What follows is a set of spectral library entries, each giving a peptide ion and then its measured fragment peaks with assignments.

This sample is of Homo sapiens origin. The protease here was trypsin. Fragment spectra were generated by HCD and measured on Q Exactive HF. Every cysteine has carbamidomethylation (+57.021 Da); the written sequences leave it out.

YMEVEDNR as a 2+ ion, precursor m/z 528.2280
101.071	35	?
102.055	21	Imm-E
104.053	16	Imm-M
110.072	31	?
112.087	10	Imm-R-NH3
120.081	19	?
129.066	9	?
129.102	64	?
130.050	11	?
130.086	28	?
133.043	16	?
136.076	98	Imm-Y
141.066	9	?
145.097	7	?
147.076	8	?
147.113	47	?
155.081	8	?
157.096	10	?
158.092	11	y1-NH3
159.077	11	?
167.094	11	?
169.097	12	?
171.112	11	?
173.092	12	?
173.129	11	?
175.119	61	y1
178.061	10	?
182.130	11	?
183.113	10	?
185.092	15	?
187.070	9	?
187.108	13	?
195.089	25	?
201.069	9	?
201.088	7	?
201.123	12	?
204.134	15	?
210.124	9	?
212.104	7	?
213.087	20	?
213.159	11	?
215.139	10	?
216.690	23	?
216.717	27	?
217.081	8	?
219.113	100	?
223.109	14	?
226.119	12	?
244.092	13	?
246.156	18	?
249.098	10	?
267.115	75	y4++
272.171	20	?
289.162	46	y2
295.112	16	b2
303.179	10	?
303.264	9	?
303.296	7	?
315.130	15	?
317.219	24	?
323.170	8	?
328.113	10	?
338.182	7	?
343.160	16	?
357.210	8	?
358.209	15	?
372.225	12	?
380.192	8	?
398.206	11	?
399.238	7	?
404.188	7	y3
407.208	8	?
412.223	20	?
430.173	23	?
432.255	9	?
442.182	7	?
464.706	9	?
472.289	12	?
493.275	7	?
511.267	10	?
512.245	7	?
533.232	21	y4
563.293	17	?
586.330	13	?
632.296	28	y5
642.363	27	?
657.365	14	?
713.395	29	?
718.355	12	?
723.331	17	?
728.377	19	?
743.333	15	y6-H2O
761.342	62	y6
795.355	8	?
796.370	8	?
799.391	14	?
825.411	8	?
843.423	8	?
892.379	20	y7
956.483	9	?
Estimated probability: 99%